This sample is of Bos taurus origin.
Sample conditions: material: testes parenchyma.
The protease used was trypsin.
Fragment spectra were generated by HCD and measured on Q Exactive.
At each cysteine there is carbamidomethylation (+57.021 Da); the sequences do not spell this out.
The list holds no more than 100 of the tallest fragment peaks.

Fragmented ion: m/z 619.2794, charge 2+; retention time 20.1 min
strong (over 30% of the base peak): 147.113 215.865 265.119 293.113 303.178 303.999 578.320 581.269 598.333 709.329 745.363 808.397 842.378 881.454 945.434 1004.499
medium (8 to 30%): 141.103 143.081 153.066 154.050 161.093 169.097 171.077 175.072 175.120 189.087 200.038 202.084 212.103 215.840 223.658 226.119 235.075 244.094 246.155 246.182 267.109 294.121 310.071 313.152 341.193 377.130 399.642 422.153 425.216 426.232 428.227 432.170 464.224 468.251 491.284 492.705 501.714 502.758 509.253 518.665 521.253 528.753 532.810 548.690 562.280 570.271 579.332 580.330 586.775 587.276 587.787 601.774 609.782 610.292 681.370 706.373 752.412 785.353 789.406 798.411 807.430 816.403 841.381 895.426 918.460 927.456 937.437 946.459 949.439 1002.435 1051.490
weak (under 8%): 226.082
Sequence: YEEAM(ox)GLSGHK (very high, 99%)
Calculated mass: 1236.5445 Da
Explained intensity: 27%
Backbone bonds with an ion: 7 of 10
Source protein: NFATC2-interacting protein (NFATC2IP, F6QF17)
Protein's organism: Bos taurus
Peak assignments:
147.113  y1
265.119  a2
293.113  b2
341.193  y3
422.153  b3
428.227  y4
464.224  y9-H2O++
580.330  y6-H2O
587.276  precursor-CH4SO++
598.333  y6
681.370  y7-CH4SO
745.363  y7
816.403  y8
881.454  y9-CH4SO
945.434  y9